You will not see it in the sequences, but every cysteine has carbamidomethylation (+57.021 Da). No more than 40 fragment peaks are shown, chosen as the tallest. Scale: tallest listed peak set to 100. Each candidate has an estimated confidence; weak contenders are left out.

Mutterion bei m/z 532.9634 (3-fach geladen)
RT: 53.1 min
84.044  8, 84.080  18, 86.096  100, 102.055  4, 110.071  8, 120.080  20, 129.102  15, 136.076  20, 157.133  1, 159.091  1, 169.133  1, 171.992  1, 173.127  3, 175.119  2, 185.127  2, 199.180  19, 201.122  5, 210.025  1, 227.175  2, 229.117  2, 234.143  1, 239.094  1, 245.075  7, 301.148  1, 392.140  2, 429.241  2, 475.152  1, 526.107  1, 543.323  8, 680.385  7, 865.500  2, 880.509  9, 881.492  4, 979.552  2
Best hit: LLDEFVSLHGPTLR
Posterior probability: 90%
Also possible: none in contention
Theoretical neutral mass: 1595.8671 Da; Intensity explained: 72%; Bonds covered: 5 of 13; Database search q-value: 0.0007; Protein: Tubulin--tyrosine ligase-like protein 12 (Ttll12, Q3UDE2); Location: 22-35; Taxon: Mus musculus; Measured neutral mass: 1595.868 Da
Identified fragments:
84.044  8 immonium E-H2O, 84.080  18 ?, 86.096  100 immonium L/I, 102.055  4 immonium E, 110.071  8 immonium H, 120.080  20 immonium F, 129.102  15 ?, 136.076  20 ?, 157.133  1 ?, 159.091  1 ?, 169.133  1 ?, 171.992  1 ?, 173.127  3 int SL-CO, 175.119  2 y1+, 185.127  2 ?, 199.180  19 a2+, 201.122  5 int SL, 210.025  1 ?, 227.175  2 b2+, 229.117  2 int LD, 234.143  1 ?, 239.094  1 ?, 245.075  7 int DE, 301.148  1 ?, 392.140  2 ?, 429.241  2 ?, 475.152  1 ?, 526.107  1 ?, 543.323  8 y5+, 680.385  7 y6+, 865.500  2 ?, 880.509  9 y8+, 881.492  4 ?, 979.552  2 ?

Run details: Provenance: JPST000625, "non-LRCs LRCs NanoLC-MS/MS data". Organism(s): Mus musculus. The sample: material: neural progenitor cells (CD133+CD24–), lateral ganglionic eminence; genotype: Tet-on H2B-GFP transgenic; treatment: doxycycline pulse at E9.5; time: embryonic day 17.5. The proteins had been digested by trypsin. The instrument was Q Exactive.